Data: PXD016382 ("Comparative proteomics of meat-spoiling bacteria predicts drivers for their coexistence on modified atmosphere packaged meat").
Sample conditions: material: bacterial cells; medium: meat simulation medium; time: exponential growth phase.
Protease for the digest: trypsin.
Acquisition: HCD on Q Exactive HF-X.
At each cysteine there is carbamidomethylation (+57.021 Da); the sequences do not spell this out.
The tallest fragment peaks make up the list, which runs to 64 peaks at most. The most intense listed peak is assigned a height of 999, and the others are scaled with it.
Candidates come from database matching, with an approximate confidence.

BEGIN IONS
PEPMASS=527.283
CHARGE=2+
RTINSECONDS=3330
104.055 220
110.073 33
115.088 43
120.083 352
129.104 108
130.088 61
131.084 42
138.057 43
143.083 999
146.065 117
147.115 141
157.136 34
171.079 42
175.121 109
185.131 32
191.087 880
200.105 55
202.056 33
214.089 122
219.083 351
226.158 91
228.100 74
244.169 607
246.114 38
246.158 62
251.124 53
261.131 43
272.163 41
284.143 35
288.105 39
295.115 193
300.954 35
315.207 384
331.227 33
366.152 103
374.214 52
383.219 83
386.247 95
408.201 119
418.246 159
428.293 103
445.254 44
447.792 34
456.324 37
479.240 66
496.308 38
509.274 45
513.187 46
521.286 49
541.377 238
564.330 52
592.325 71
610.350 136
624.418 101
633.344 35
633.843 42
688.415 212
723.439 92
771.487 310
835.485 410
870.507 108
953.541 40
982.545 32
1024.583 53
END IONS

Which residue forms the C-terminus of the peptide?
That is lysine (K).

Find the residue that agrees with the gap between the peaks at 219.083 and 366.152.
For a gap of 147.069, the match is phenylalanine (F), with residue mass 147.068.

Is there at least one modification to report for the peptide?
Yes - oxidation on M4.

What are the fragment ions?
147.115 y1
244.169 y2
315.207 y3
428.293 y4
541.377 y5
688.415 y6
835.485 y7
418.246 y7²⁺
219.083 b2
366.152 b3
513.187 b4
129.104 y1-H2O
130.088 y1-NH3
226.158 y2-H2O
624.418 y6-CH4SO
771.487 y7-CH4SO
386.247 y7-CH4SO²⁺
191.087 a2
157.136 internal LA-CO
185.131 internal LA
261.131 internal M[Oxidation]L
295.115 internal FM[Oxidation]
374.214 internal M[Oxidation]LL
408.201 internal FM[Oxidation]L
445.254 internal M[Oxidation]LLA
521.286 internal FM[Oxidation]LL
104.055 imm(M)
120.083 imm(F)

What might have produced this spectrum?
SMFM[Oxidation]LLAPK
Chance of being right: 0.99

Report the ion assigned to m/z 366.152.
m/z 366.152: b3, the first 3 residues (SMF), charge 1+.